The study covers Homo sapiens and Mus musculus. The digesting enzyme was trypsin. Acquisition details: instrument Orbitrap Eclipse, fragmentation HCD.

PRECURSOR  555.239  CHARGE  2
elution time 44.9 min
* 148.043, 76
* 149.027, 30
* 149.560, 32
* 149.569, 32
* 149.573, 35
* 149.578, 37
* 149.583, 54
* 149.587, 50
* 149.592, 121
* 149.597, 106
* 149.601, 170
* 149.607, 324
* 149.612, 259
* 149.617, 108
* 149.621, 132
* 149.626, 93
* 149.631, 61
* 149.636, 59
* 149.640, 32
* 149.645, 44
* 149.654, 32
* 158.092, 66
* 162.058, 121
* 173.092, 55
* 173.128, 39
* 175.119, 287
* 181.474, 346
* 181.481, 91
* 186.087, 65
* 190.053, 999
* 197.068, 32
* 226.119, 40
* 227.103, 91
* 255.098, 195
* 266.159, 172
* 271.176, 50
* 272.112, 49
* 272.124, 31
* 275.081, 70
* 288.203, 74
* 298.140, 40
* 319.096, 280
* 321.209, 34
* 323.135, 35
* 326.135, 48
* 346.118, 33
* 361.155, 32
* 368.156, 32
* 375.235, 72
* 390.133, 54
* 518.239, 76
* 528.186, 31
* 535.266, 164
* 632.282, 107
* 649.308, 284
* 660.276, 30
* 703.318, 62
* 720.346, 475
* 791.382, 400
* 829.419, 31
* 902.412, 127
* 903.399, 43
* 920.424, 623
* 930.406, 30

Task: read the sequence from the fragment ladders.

The precursor has m/z 555.239 and charge 2+, which gives a neutral mass of 1108.463 Da.

From a start of water plus a proton (19.018), the y ions read from the C-terminal end:
y1 175.119: +156.101 = R
y2 288.203: +113.084 = L/I
y3 375.235: +87.032 = S
y4 535.266: +160.031 = C(+57.02)
y5 649.308: +114.042 = N
y6 720.346: +71.038 = A
y7 791.382: +71.036 = A
y8 920.424: +129.042 = E
From the last y ion up to MH+: 189.05 = M(+15.99) with the terminal +42.01

From a start of one proton (1.007), the b ions read from the N-terminal end:
b1 190.053: +189.046 = M(+15.99) with the terminal +42.01
b2 319.096: +129.043 = E
b3 390.133: +71.037 = A

The assignment is (+42.01)-M(+15.99)EAANC(+57.02)SLR, and calculation gives its mass as 1108.464 Da. The mass differences alone cannot distinguish L from I.

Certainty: 99%
Peak identities: 158.092 (y1-NH3), 162.058 (a1), 175.119 (y1), 186.087 (int AN), 190.053 (b1), 255.098 (b2-CH4SO), 271.176 (y2-NH3), 272.124 (int EAA), 275.081 (int NC(+57.02)), 288.203 (y2), 319.096 (b2), 326.135 (b3-CH4SO), 346.118 (int ANC(+57.02)), 361.155 (int C(+57.02)SL), 375.235 (y3), 390.133 (b3), 518.239 (y4-NH3), 535.266 (y4), 632.282 (y5-NH3), 649.308 (y5), 703.318 (y6-NH3), 720.346 (y6), 791.382 (y7), 902.412 (y8-H2O), 903.399 (y8-NH3), 920.424 (y8)